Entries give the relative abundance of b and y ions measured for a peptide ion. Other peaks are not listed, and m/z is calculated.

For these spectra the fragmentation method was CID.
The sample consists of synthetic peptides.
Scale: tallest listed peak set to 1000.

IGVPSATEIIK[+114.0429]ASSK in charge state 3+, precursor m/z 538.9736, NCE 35
868.477 , 10 <b(9)>
755.393 , 10 <b(8)>
751.415 , 110 <y(14)++>
747.436 , 20 <y(6)>
722.904 , 90 <y(13)++>
673.370 , 1000 <y(12)++>
634.352 , 20 <y(5)>
624.843 , 10 <y(11)++>
392.214 , 20 <y(4)>
374.222 , 10 <y(6)++>
270.181 , 50 <b(3)>
171.113 , 10 <b(2)>

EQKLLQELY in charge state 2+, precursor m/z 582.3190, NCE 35
982.557 , 200 <b(8)>
906.529 , 250 <y(7)>
869.473 , 162 <b(7)>
778.435 , 150 <y(6)>
740.430 , 125 <b(6)>
665.350 , 188 <y(5)>
612.372 , 150 <b(5)>
552.266 , 612 <y(4)>
517.798 , 25 <y(8)++>
499.287 , 75 <b(4)>
491.782 , 1000 <b(8)++>
453.768 , 12 <y(7)++>
435.240 , 88 <b(7)++>
424.208 , 275 <y(3)>
386.203 , 38 <b(3)>
370.719 , 125 <b(6)++>
295.165 , 325 <y(2)>
258.108 , 125 <b(2)>
182.081 , 538 <y(1)>

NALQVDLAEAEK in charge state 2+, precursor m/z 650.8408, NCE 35
1154.569 , 100 <b(11)>
1115.594 , 370 <y(10)>
1025.526 , 40 <b(10)>
1002.510 , 1000 <y(9)>
954.489 , 80 <b(9)>
874.452 , 910 <y(8)>
825.446 , 160 <b(8)>
775.383 , 700 <y(7)>
754.409 , 60 <b(7)>
660.356 , 100 <y(6)>
641.325 , 180 <b(6)>
593.819 , 40 <y(11)++>
558.301 , 430 <y(10)++>
547.272 , 170 <y(5)>
526.298 , 230 <b(5)>
501.759 , 30 <y(9)++>
476.235 , 240 <y(4)>
427.230 , 140 <b(4)>
347.193 , 90 <y(3)>
299.171 , 350 <b(3)>
276.155 , 20 <y(2)>
186.087 , 20 <b(2)>

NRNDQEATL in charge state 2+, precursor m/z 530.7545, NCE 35
929.407 , 90 <b(8)>
828.359 , 420 <b(7)>
790.358 , 20 <y(7)>
757.322 , 110 <b(6)>
628.280 , 70 <b(5)>
561.288 , 20 <y(5)>
500.221 , 50 <b(4)>
473.733 , 40 <y(8)++>
465.207 , 1000 <b(8)++>
433.229 , 50 <y(4)>
414.683 , 60 <b(7)++>
379.165 , 10 <b(6)++>
304.187 , 30 <y(3)>
271.151 , 20 <b(2)>
233.150 , 180 <y(2)>

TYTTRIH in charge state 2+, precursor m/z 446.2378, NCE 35
790.421 , 20 <y(6)>
736.399 , 200 <b(6)>
627.357 , 1000 <y(5)>
623.315 , 50 <b(5)>
526.310 , 150 <y(4)>
425.262 , 50 <y(3)>
395.714 , 60 <y(6)++>
368.703 , 20 <b(6)++>
366.166 , 40 <b(3)>
314.182 , 120 <y(5)++>
269.161 , 30 <y(2)>
265.118 , 220 <b(2)>
156.077 , 100 <y(1)>

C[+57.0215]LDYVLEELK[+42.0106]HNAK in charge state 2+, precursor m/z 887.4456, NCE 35
1627.778 , 150 <b(13)>
1556.741 , 90 <b(12)>
1500.769 , 120 <y(12)>
1442.698 , 130 <b(11)>
1385.742 , 150 <y(11)>
1305.640 , 120 <b(10)>
1222.679 , 460 <y(10)>
1135.534 , 140 <b(9)>
1123.611 , 1000 <y(9)>
1022.450 , 160 <b(8)>
1010.527 , 620 <y(8)>
893.407 , 60 <b(7)>
881.484 , 110 <y(7)>
814.393 , 170 <b(13)++>
807.430 , 80 <y(13)++>
778.874 , 110 <b(12)++>
764.365 , 150 <b(6)>
752.441 , 560 <y(6)>
750.888 , 310 <y(12)++>
693.375 , 260 <y(11)++>
653.323 , 90 <b(10)++>
651.281 , 240 <b(5)>
639.357 , 380 <y(5)>
611.843 , 70 <y(10)++>
562.309 , 60 <y(9)++>
552.212 , 220 <b(4)>
505.767 , 30 <y(8)++>
469.252 , 300 <y(4)>
441.246 , 100 <y(7)++>
389.149 , 360 <b(3)>
332.193 , 180 <y(3)>
274.122 , 50 <b(2)>